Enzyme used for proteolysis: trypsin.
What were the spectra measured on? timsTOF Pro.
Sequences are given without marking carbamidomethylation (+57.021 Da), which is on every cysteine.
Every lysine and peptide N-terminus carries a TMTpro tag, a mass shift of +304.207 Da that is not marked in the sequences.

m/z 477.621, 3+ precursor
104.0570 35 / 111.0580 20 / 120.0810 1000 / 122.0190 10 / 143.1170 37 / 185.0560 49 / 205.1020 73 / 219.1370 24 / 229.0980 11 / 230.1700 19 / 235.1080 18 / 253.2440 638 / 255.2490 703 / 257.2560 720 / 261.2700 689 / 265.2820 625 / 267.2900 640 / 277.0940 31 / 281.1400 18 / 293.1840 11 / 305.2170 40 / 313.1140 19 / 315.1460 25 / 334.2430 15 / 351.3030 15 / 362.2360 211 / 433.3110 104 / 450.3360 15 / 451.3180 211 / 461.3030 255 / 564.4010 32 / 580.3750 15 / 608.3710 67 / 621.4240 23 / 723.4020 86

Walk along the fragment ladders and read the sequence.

Precursor neutral mass is 1429.841 Da (m/z 477.621, charge state 3+).

Beginning at water plus a proton (19.018), read the y ions from the C-terminus:
y1 451.3180: +432.3002 = K(+304.21)
y2 564.4010: +113.0830 = L/I
y3 621.4240: +57.0230 = G
Subtracting the last y ion from MH+: 809.42 = a gap that this step does not resolve

b series from the N-terminal end, starting value H+ (1.007):
b1 362.2360: +361.2287 = G with the terminal +304.21
b2 461.3030: +99.0670 = V
b3 608.3710: +147.0680 = F
b4 723.4020: +115.0310 = D

Joining the ladders at b 723.4020 and y 621.4240: 87.03 = S

With a calculated mass of 1429.843 Da, GVFDSGLK is the matched peptide. The steps do not tell L from I, so the letters chosen there are not shown by the ladders.

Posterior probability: 99%
Peak labels:
Imm-F	120.0810
b2	461.3030
y1	451.3180
b1	362.2360
a2	433.3110
b4	723.4020
b3	608.3710
y2	564.4010
y3	621.4240
a3	580.3750
a1	334.2430